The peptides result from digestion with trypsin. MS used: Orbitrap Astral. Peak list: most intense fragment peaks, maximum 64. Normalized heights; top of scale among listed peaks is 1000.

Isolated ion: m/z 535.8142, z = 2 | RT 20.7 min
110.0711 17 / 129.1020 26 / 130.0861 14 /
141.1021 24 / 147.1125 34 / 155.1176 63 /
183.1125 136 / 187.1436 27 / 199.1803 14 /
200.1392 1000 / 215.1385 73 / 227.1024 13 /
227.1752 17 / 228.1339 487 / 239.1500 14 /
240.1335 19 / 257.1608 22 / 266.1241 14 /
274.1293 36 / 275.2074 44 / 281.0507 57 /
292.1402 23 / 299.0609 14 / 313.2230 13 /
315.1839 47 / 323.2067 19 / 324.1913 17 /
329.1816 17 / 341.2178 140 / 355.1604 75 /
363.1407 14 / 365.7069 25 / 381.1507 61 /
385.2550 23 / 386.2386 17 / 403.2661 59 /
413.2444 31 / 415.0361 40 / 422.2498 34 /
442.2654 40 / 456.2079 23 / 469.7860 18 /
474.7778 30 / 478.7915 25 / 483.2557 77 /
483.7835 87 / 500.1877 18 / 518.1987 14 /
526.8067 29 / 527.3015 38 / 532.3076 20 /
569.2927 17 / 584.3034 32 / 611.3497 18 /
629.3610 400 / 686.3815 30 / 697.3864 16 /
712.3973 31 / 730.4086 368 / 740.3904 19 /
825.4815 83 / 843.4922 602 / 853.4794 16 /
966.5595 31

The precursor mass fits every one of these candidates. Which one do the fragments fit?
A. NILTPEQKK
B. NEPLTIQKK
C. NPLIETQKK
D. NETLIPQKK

A, namely NILTPEQKK. Per candidate, the matched b and y ions number 14 for A, 4 for B, 4 for C and 4 for D.

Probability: 0.99
Peaks accounted for: a(2) (200.14), y(7) (843.49), b(2) (228.13), y(5) (629.36), y(6) (730.41), b(3) (341.22), y(7)-H2O (825.48), internal-PEQK (483.26), internal-PEQ (355.16), internal-LT (215.14), y(3) (403.27), y(5)^2 (315.18), y(2) (275.21), b(4) (442.27), precursor-NH3^2 (527.30), y(7)^2 (422.25), y(1) (147.11), y(6)-H2O (712.40), y(7)-H2O^2 (413.24), precursor-H2O^2 (526.81), internal-LT-CO (187.14), y(1)-H2O (129.10), y(8)^2 (478.79), y(6)^2 (365.71), y(3)-H2O (385.26), internal-TPEQ (456.21), internal-QK (257.16), y(4) (532.31), b(3)-H2O (323.21), y(8)-H2O^2 (469.79), y(5)-H2O (611.35), y(3)-NH3 (386.24), internal-IL (227.18), b(3)-NH3 (324.19), internal-IL-CO (199.18), y(1)-NH3 (130.09), a(3) (313.22), internal-PE (227.10)